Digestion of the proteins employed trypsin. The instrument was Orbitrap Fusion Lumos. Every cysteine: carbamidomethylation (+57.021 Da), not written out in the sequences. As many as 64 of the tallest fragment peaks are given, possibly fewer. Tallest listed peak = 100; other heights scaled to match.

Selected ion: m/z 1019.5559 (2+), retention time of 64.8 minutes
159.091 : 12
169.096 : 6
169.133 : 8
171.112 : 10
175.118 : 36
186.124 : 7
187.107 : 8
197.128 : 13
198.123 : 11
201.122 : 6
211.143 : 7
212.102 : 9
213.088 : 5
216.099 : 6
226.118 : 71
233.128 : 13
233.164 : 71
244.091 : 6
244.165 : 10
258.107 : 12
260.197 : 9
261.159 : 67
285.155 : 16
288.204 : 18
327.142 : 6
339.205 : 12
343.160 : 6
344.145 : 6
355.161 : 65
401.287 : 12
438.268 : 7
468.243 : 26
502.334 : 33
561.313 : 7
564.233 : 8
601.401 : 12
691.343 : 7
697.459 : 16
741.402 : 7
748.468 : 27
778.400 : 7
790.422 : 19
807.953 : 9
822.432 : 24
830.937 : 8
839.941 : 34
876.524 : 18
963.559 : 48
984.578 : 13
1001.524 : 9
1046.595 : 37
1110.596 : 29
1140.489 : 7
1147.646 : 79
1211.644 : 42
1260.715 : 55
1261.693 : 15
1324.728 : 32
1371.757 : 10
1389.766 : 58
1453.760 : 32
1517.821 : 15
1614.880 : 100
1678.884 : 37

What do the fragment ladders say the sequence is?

From precursor m/z 1019.5559 and charge 2+, the neutral mass comes to 2037.097 Da.

Stepping through the y ions from the C-terminus, beginning from water plus a proton (19.018):
y1 175.118: +156.100 = R
y2 288.204: +113.086 = L/I
y3 401.287: +113.083 = L/I
y4 502.334: +101.047 = T
y5 601.401: +99.067 = V
y6 748.468: +147.067 = F
y7 876.524: +128.056 = Q
y8 963.559: +87.035 = S
y9 1110.596: +147.037 = M(+15.99)
y10 1211.644: +101.048 = T
y11 1324.728: +113.084 = L/I
y12 1453.760: +129.032 = E
y14 1678.884: +225.124 = tentatively P + Q, order unknown
The whole peptide (MH+) lies 359.22 above the last y ion, matching an unresolved gap

Sequence with mass gaps: [gap 359.22][gap 225.124]ELTM[+15.9949]SQFVTLLR. L = Leu or Ile.

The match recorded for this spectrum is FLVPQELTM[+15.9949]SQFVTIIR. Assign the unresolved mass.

- FLV: calculated 359.221, observed 359.22
- PQ: calculated 225.111, observed 225.124
Its calculated mass is 2037.097 Da, and the precursor gives 2037.097.

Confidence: confident
Ions assigned: y14-64 at 1614.88 | y10-64 at 1147.65 | a2 at 233.16 | b2 at 261.16 | internal PQE at 355.16 | y12-64 at 1389.77 | y8 at 963.56 | y10 at 1211.64 | y14 at 1678.88 | y9-64 at 1046.60 | y1 at 175.12 | y14^2+ at 839.94 | y4 at 502.33 | y12 at 1453.76 | y11 at 1324.73 | y9 at 1110.60 | y6 at 748.47 | internal PQEL at 468.24 | y2 at 288.20 | y7 at 876.52 | y13-64 at 1517.82 | y5 at 601.40 | y3 at 401.29 | y14-18^2+ at 830.94 | internal LVPQ at 438.27